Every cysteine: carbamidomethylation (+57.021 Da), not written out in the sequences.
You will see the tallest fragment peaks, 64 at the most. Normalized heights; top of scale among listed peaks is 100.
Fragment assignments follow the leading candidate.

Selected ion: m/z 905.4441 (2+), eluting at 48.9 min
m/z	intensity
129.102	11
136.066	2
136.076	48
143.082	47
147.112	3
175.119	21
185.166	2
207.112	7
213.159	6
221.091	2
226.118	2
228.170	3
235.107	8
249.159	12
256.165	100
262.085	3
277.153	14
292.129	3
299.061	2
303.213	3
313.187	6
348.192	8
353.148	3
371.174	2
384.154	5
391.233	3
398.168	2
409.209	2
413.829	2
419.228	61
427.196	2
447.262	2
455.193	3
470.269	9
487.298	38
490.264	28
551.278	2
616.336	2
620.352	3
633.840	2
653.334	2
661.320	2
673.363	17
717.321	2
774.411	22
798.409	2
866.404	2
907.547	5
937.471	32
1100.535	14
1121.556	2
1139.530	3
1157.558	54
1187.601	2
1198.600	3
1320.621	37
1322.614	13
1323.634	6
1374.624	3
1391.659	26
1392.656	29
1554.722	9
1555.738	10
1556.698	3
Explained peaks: 175.119 (y1), 303.213 (y2), 487.298 (y4), 616.336 (y5), 673.363 (y6), 774.411 (y7), 937.471 (y8), 1100.535 (y9), 1157.558 (y10), 1320.621 (y11), 1391.659 (y12), 1554.722 (y13), 143.082 (b1), 256.165 (b2), 419.228 (b3), 490.264 (b4), 653.334 (b5), 470.269 (y4-NH3), 1374.624 (y12-NH3), 228.170 (a2), 391.233 (a3), 207.112 (int(YA-CO)), 221.091 (int(YG)), 235.107 (int(YA)), 249.159 (int(LY-CO)), 277.153 (int(LY)), 292.129 (int(AYG)), 313.187 (int(PSK)), 348.192 (int(LYA)), 384.154 (int(YGY)), 398.168 (int(YAY)), 455.193 (int(YAYG)), 136.076 (imm. Y), 1392.656 (y12 13C), 1555.738 (y13 13C)
Peptide candidates:
- [+43.0058]-VLYAYGYYTGEPSKR [very strong, 99%]
PTMs: carbamylation on the N-terminus; Molecular formula: C84H120N20O25; Matched intensity: 88%; Bonds covered: 13 of 14; Taxon: Homo sapiens; Order not shown by the fragments: P12-S13

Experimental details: Sample origin: Homo sapiens. The protein sample was treated with trypsin for digestion. Fragmentation was done with HCD.